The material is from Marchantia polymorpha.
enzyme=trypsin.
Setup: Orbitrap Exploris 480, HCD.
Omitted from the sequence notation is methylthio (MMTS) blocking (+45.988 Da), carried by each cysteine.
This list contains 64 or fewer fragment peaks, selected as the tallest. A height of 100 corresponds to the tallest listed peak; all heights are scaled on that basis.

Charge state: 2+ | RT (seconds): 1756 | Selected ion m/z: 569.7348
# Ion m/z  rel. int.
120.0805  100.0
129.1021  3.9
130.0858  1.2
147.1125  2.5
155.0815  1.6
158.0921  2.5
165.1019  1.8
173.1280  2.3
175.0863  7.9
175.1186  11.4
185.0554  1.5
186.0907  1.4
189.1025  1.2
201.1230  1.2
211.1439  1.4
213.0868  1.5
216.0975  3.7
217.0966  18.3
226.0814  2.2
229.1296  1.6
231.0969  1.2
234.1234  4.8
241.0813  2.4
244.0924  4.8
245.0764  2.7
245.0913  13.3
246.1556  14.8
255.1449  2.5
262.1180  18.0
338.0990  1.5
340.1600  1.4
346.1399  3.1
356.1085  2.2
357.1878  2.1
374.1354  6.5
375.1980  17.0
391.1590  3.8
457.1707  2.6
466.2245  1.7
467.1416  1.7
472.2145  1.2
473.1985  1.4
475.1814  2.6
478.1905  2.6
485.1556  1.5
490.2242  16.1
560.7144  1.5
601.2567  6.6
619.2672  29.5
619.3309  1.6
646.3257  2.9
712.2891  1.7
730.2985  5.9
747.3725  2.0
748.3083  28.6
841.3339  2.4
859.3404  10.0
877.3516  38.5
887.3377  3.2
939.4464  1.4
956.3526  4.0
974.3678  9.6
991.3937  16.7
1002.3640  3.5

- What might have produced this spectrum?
  * FNEEEDEAR (0.99)

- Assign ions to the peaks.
  120.0805: imm F; 158.0921: y1-NH3; 175.1186: y1; 216.0975: internal NE-CO; 226.0814: internal NE-H2O; 229.1296: y2-NH3; 234.1234: a2; 244.0924: internal NE; 245.0764: internal ED; 245.0913: b2-NH3; 246.1556: y2; 262.1180: b2; 357.1878: y3-H2O; 374.1354: b3-NH3; 375.1980: y3; 391.1590: b3; 472.2145: y4-H2O; 473.1985: y4-NH3; 490.2242: y4; 601.2567: y5-H2O; 619.2672: y5; 730.2985: y6-H2O; 748.3083: y6; 859.3404: y7-H2O; 877.3516: y7; 974.3678: y8-NH3; 991.3937: y8

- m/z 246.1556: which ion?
  The signal at m/z 246.1556 is annotated y2: the last 2 residues (AR), charge 1+.

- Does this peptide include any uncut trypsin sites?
  Zero.

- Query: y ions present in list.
  y1, y2, y3, y4, y5, y6, y7 and y8.